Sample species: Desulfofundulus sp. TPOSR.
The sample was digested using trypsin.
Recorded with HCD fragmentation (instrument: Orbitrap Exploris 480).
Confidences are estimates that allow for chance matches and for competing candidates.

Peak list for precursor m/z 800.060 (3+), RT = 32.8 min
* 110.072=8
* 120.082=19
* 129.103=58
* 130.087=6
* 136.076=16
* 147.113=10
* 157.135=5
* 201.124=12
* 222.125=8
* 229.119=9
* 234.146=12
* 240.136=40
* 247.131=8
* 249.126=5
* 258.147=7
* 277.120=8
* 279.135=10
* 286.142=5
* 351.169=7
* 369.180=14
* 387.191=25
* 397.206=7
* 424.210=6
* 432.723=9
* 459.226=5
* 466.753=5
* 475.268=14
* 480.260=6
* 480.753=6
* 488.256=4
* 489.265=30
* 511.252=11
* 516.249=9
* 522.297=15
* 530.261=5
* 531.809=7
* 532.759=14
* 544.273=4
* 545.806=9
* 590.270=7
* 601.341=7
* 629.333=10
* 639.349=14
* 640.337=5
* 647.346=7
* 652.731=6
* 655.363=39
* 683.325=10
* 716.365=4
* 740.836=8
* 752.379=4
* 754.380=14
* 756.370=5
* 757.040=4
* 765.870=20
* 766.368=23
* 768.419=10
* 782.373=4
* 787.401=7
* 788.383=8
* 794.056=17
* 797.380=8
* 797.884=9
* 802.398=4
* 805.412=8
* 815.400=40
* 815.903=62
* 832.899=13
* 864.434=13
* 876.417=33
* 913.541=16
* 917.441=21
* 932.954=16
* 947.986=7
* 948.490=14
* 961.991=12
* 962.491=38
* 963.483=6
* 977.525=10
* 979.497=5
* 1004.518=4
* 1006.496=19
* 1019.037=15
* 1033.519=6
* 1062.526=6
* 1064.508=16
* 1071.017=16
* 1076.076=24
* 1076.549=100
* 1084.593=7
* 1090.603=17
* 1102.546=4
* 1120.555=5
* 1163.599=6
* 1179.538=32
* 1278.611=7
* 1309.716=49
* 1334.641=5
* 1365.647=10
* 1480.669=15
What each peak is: 147.113 is y1 | 234.146 is y2 | 397.206 is y3 | 511.252 is y4 | 639.349 is y5 | 754.380 is y6 | 917.441 is y7 | 459.226 is y7++ | 1064.508 is y8 | 532.759 is y8++ | 1179.538 is y9 | 590.270 is y9++ | 1278.611 is y10 | 1365.647 is y11 | 683.325 is y11++ | 1480.669 is y12 | 740.836 is y12++ | 797.380 is y13++ | 832.899 is y14++ | 876.417 is y15++ | 932.954 is y16++ | 1006.496 is y17++ | 1071.017 is y18++ | 757.040 is y19+++ | 258.147 is b2 | 387.191 is b3 | 647.346 is b5 | 805.412 is b7 | 1033.519 is b9 | 1120.555 is b10 | 1334.641 is b12 | 129.103 is y1-H2O | 130.087 is y1-NH3 | 240.136 is b2-H2O | 369.180 is b3-H2O | 516.249 is b4-H2O | 629.333 is b5-H2O | 716.365 is b6-H2O | 787.401 is b7-H2O | 788.383 is b7-NH3 | 1102.546 is b10-H2O | 794.056 is parent-H2O+++ | 120.082 is immonium F | 136.076 is immonium Y | 797.884 is y13++ iso1
Putative peptide: EKEFLSAIDSVDFYDKNYSK
Confidence: 0.99
Explained intensity: 44%; Cleavages seen: 19 of 19; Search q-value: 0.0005; Source protein: DUF262 domain-containing protein (SAMN02745219_00395, A0A1M6BD35); Residues: 423-442; Stretches of unproven order: none